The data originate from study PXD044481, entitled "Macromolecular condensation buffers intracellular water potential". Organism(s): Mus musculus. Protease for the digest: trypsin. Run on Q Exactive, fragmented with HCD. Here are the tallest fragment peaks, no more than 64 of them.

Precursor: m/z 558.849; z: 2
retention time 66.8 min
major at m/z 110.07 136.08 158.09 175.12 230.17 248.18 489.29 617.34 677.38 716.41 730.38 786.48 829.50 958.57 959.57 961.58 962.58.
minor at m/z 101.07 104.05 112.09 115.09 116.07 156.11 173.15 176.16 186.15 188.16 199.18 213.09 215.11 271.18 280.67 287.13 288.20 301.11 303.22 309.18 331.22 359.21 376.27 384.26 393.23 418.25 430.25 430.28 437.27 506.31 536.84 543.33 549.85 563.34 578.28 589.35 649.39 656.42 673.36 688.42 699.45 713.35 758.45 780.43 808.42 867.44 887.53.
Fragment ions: 101.07 (Imm-Q); 112.09 (Imm-R-NH3); 158.09 (y1-NH3); 175.12 (y1); 230.17 (intact tag); 271.18 (y2-NH3); 287.13 (internal-SAQ); 288.20 (y2); 303.22 (a1); 331.22 (b1); 384.26 (y3-NH3); 418.25 (b2); 489.29 (b3); 549.85 (precursor-H2O++); 589.35 (a4); 617.34 (b4); 688.42 (a5); 699.45 (y6); 716.41 (b5); 786.48 (y7); 829.50 (b6)
Peptide: [+229.1629]-TSAQVLIR - near certain, 99%
Modified residues: a TMT 6/10/11-plex tag on the N-terminus
Calculated mass: 1115.6865 Da
Matched intensity: 44%
Protein: Aldose reductase-related protein 2 (Akr1b8, P45377)
Residues: 244-251
Observed mass: 1115.683 Da
Residues the ladder does not order: none